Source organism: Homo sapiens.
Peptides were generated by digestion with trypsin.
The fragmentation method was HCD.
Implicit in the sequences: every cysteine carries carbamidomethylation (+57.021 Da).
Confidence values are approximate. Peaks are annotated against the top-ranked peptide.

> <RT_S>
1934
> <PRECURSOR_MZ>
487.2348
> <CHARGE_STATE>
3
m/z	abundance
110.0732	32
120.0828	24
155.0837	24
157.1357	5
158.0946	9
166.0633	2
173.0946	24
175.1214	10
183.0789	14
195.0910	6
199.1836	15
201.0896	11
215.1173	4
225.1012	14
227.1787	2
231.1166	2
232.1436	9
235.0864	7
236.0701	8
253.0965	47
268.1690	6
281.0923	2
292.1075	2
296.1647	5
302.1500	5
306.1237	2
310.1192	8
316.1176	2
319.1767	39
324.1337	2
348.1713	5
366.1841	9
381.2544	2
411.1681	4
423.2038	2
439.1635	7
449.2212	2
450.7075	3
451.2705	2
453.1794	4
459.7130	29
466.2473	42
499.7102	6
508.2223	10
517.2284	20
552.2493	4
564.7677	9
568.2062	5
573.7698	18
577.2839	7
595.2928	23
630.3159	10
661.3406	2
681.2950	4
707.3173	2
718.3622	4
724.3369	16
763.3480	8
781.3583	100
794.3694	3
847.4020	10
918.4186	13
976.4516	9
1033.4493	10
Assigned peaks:
m/z 110.0732: imm H
m/z 120.0828: imm F
m/z 158.0946: y1-NH3+
m/z 173.0946: a2+
m/z 175.1214: y1+
m/z 183.0789: b2-H2O+
m/z 195.0910: internal HG
m/z 199.1836: internal LI-CO
m/z 201.0896: b2+
m/z 215.1173: y2-NH3+
m/z 225.1012: internal DH-CO
m/z 227.1787: internal LI
m/z 232.1436: y2+
m/z 253.0965: internal DH
m/z 296.1647: b3-H2O+
m/z 302.1500: y3-NH3+
m/z 306.1237: internal HGE-H2O
m/z 310.1192: internal DHG
m/z 316.1176: internal GEE
m/z 319.1767: y3+
m/z 324.1337: internal HGE
m/z 366.1841: internal IDH
m/z 423.2038: internal IDHG
m/z 439.1635: internal DHGE
m/z 449.2212: y4-NH3+
m/z 450.7075: y8-H2O++
m/z 453.1794: internal HGEE
m/z 459.7130: y8++
m/z 466.2473: y4+
m/z 508.2223: y9-H2O++
m/z 517.2284: y9++
m/z 564.7677: y10-H2O++
m/z 573.7698: y10++
m/z 577.2839: y5-H2O+
m/z 595.2928: y5+
m/z 630.3159: y11++
m/z 661.3406: b6-H2O+
m/z 718.3622: b7-H2O+
m/z 724.3369: y6+
m/z 763.3480: y7-H2O+
m/z 781.3583: y7+
m/z 847.4020: b8-H2O+
m/z 918.4186: y8+
m/z 976.4516: b9-H2O+
m/z 1033.4493: y9+
First choice: EALIDHGEEFSGR (0.99)
PTMs: none | Molecular formula: C62H94N18O23 | Precursor error: +5.9 ppm | Explained intensity: 87% | Bonds covered: 11 of 12 | Species: Homo sapiens | Precursor neutral mass: 1458.683 Da